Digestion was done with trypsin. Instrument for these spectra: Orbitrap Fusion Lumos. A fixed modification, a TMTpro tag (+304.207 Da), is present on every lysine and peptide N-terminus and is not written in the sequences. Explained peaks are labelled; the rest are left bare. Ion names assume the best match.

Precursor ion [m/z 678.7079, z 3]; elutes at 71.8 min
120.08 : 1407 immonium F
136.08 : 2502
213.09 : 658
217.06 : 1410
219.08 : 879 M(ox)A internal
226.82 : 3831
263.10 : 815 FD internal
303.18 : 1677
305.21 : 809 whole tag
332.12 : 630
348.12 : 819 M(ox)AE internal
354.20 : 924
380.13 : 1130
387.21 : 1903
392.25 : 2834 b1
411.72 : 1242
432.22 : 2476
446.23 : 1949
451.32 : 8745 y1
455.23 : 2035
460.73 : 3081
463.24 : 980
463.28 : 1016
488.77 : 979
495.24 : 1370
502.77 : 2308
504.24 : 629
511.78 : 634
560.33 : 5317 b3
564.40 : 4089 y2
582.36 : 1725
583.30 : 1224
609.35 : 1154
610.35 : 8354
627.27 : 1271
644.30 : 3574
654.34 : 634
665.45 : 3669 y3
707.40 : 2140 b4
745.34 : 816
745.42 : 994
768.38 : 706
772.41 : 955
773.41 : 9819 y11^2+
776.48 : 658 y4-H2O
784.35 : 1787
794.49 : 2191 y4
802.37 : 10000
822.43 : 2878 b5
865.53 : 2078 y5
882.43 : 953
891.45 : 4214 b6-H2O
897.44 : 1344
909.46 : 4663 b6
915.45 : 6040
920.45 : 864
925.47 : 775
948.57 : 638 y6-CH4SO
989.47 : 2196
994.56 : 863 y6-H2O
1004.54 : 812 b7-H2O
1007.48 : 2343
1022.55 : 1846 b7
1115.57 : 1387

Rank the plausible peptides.
SPAFDSIM(ox)AETLK, 99%
Probable co-eluting peptide: TGFYM(ox)SLIGTPDEQR [z=3] - y2 303.18, y3 432.22, b2 463.28, b3 610.35, y5 644.30, y7 802.37, y8 915.45, b5 920.45, b6 1007.48, y10 1115.57